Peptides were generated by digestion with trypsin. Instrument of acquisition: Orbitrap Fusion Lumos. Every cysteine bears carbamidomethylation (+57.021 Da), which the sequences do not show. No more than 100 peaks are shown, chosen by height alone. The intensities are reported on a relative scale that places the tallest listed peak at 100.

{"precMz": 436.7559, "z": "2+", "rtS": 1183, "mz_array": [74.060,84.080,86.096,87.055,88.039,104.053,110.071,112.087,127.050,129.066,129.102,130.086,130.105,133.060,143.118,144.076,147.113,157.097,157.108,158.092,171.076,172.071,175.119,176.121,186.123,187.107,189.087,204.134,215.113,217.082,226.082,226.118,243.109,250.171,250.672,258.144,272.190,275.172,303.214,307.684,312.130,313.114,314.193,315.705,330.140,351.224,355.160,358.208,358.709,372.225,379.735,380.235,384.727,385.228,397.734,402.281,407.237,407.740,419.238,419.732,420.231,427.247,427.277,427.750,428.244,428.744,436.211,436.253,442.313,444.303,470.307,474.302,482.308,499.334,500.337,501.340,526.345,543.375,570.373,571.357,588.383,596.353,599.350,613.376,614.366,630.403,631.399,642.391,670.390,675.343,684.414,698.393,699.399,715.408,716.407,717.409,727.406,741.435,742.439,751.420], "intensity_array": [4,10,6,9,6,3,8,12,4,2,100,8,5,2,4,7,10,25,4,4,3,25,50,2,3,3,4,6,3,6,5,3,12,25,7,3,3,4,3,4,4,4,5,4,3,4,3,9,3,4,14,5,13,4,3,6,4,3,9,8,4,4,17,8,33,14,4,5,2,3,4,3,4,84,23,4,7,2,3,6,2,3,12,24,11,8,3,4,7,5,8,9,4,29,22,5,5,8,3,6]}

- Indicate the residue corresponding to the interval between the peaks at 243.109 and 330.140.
  That is a gap of 87.031, so it matches serine (S) (residue mass 87.032).

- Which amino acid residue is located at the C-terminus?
  It is arginine (R).

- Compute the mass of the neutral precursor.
  871.497 Da, where the mass equals 2 times (m/z − 1.00728).

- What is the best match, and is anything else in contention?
  NGASVLRR (prob. 0.99)

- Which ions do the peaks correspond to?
  86.096 [immonium L/I], 87.055 [a1], 112.087 [immonium R-NH3], 144.076 [a2], 157.108 [y1-H2O], 158.092 [y1-NH3], 172.071 [b2], 175.119 [y1], 176.121 [y1 isotope], 215.113 [a3], 226.082 [b3-NH3], 243.109 [b3], 258.144 [internal ASV], 272.190 [y4²⁺], 312.130 [b4-H2O], 313.114 [b4-NH3], 314.193 [y2-NH3], 315.705 [y5²⁺], 330.140 [b4], 351.224 [y6²⁺], 379.735 [y7²⁺], 380.235 [y7²⁺ isotope], 427.277 [y3-NH3], 427.750 [precursor-H2O²⁺], 428.244 [precursor-NH3²⁺], 428.744 [precursor-NH3²⁺ isotope], 444.303 [y3], 526.345 [y4-NH3], 543.375 [y4], 613.376 [y5-NH3], 630.403 [y5], 684.414 [y6-NH3], 698.393 [b7], 699.399 [b7 isotope], 741.435 [y7-NH3], 742.439 [y7-NH3 isotope]
Likely also present: RTLVEAGK/2 at m/z 437.26, with 147.113 [y1], 204.134 [y2], 275.172 [y3], 470.307 [b4], 599.350 [b5], 670.390 [b6], 717.409 [y7], 727.406 [b7]